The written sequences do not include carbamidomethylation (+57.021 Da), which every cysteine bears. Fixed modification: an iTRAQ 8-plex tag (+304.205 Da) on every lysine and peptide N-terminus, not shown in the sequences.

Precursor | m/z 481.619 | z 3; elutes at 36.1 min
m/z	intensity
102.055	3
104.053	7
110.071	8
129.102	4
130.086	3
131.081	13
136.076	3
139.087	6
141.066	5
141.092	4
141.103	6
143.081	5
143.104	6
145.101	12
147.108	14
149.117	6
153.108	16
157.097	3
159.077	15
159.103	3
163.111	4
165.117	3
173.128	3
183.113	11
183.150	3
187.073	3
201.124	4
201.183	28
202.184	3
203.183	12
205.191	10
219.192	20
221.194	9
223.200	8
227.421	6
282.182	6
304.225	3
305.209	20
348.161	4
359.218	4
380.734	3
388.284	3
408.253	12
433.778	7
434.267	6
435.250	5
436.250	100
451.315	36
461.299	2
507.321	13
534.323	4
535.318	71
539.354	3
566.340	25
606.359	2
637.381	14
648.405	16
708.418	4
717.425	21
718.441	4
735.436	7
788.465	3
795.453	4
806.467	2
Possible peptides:
  MVLSAADK | secure
Mods: only the fixed ones
Formula: C49[13C]14H111N15[15N]2O18S
Calculated monoisotopic mass: 1441.8424 Da
Explained intensity: 61%
Bond coverage: 7 of 7
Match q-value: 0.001
Annotated peaks:
102.055	3	?
104.053	7	Imm-M
110.071	8	?
129.102	4	?
130.086	3	?
131.081	13	internal SA-CO
136.076	3	?
139.087	6	?
141.066	5	internal SA-H2O
141.092	4	?
141.103	6	?
143.081	5	internal AA
143.104	6	?
145.101	12	?
147.108	14	?
149.117	6	?
153.108	16	?
157.097	3	?
159.077	15	internal SA
159.103	3	?
163.111	4	?
165.117	3	?
173.128	3	internal LS-CO
183.113	11	internal LS-H2O
183.150	3	?
187.073	3	?
201.124	4	internal LS
201.183	28	?
202.184	3	?
203.183	12	?
205.191	10	?
219.192	20	?
221.194	9	?
223.200	8	?
227.421	6	?
282.182	6	?
304.225	3	?
305.209	20	whole tag
348.161	4	?
359.218	4	?
380.734	3	?
388.284	3	?
408.253	12	a1
433.778	7	?
434.267	6	?
435.250	5	?
436.250	100	b1
451.315	36	y1
461.299	2	?
507.321	13	a2
534.323	4	?
535.318	71	b2
539.354	3	?
566.340	25	y2
606.359	2	?
637.381	14	y3
648.405	16	b3
708.418	4	y4
717.425	21	b4-H2O
718.441	4	?
735.436	7	b4
788.465	3	b5-H2O
795.453	4	y5
806.467	2	b5

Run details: This one is from Capra hircus. Sample conditions: strain: Anhui white goat; material: ovary; itraq mix: prepubertal and pubertal ovaries. The proteins underwent trypsin digestion. Note that the instrument was Q Exactive HF.